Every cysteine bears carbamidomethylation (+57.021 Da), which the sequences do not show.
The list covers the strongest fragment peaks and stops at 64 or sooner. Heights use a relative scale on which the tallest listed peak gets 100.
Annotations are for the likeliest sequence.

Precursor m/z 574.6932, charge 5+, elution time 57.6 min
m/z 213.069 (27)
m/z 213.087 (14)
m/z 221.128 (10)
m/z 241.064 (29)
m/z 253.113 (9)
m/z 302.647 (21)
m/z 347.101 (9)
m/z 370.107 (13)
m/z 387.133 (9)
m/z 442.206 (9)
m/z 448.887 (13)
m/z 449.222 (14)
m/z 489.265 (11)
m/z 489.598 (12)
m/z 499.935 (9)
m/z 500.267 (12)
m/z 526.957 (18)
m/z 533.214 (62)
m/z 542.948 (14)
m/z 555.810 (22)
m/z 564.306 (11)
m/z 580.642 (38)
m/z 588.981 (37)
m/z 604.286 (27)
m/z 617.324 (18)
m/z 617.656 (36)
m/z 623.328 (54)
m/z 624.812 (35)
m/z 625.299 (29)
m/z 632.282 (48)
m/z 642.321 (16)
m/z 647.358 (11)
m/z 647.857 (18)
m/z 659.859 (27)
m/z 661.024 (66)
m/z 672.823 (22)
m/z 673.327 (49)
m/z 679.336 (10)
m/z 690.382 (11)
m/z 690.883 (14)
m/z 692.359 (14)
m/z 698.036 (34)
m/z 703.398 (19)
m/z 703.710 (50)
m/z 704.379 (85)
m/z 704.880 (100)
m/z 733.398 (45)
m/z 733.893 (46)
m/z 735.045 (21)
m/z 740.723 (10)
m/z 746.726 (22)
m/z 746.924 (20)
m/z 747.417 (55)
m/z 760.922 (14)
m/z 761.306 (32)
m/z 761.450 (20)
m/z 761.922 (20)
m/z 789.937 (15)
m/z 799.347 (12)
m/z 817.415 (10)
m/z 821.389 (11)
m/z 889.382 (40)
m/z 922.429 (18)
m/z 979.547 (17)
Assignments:
y11^3+ 499.94
y12^3+ 542.95
y13^3+ 580.64
y14^3+ 623.33
y15^3+ 661.02
y16^3+ 703.71
y17^3+ 746.73
b4 533.21
b5 632.28
b7 889.38
a5 604.29
y11^3+ 13C 500.27
Assignment: SRECVEQLQLEDRVLCLHSRWR, 90%
Mods: only the fixed ones; Elemental formula: C120H197N41O37S2; Monoisotopic mass: 2868.4235 Da; Explained intensity: 27%; Protein's organism: Homo sapiens; Neutral mass: 2868.430 Da; Order taken from the database: S1-C4, D12-R22

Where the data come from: The analysed material came from Homo sapiens. Conditions of this sample: strain: U2OS; treatment: hydroxyurea; time: 24 h; extract: His10-SUMO-2 conjugate purification (denaturing). Cleaved with trypsin. Fragmentation technique: HCD.